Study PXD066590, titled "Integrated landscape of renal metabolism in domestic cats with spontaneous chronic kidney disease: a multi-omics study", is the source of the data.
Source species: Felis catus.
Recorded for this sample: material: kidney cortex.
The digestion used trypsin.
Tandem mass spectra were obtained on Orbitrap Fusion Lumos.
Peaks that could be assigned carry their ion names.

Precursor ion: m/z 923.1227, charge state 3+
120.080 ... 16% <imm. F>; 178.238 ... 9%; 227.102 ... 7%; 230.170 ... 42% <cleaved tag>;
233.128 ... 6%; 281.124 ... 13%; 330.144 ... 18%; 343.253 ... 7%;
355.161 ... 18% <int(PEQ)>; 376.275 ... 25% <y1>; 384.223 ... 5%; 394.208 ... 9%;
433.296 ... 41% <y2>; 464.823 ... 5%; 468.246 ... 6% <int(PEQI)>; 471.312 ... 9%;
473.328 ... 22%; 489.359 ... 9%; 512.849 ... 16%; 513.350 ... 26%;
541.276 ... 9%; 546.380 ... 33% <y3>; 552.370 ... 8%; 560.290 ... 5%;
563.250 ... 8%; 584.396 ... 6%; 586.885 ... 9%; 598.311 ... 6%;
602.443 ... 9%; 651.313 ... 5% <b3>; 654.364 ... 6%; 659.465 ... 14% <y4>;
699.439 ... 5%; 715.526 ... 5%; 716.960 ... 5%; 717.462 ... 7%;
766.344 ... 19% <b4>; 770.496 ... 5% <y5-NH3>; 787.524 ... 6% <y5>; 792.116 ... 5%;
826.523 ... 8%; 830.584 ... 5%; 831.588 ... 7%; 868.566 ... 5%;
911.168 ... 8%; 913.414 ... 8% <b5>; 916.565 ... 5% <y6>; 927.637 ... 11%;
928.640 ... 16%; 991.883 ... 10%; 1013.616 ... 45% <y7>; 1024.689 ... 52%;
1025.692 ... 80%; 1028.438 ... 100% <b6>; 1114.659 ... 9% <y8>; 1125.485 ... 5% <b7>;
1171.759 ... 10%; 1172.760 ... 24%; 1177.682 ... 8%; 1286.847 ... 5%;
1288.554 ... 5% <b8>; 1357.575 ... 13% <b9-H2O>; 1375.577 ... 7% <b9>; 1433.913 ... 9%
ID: (tmt)-YEEDFDPYSMFTPEQIIGK(tmt)
Confidence in the match: high, 99%
PTMs: a TMT 6/10/11-plex tag on the N-terminus and a TMT 6/10/11-plex tag on K19
Calculated monoisotopic mass: 2766.3504 Da
Explained intensity: 46%
Cleavages seen: 15 of 18
Species: Felis catus
Residues the ladder does not order: Y1-E3, M10-F11
Looks chimeric with: (tmt)-LQLLEPFDK(tmt)WDGK(tmt)DLEDLQILIK(tmt) (4+), giving b2 = 471.312, y2 = 489.359, b3 = 584.396, y3 = 602.443, y4 = 715.526, b5 = 826.523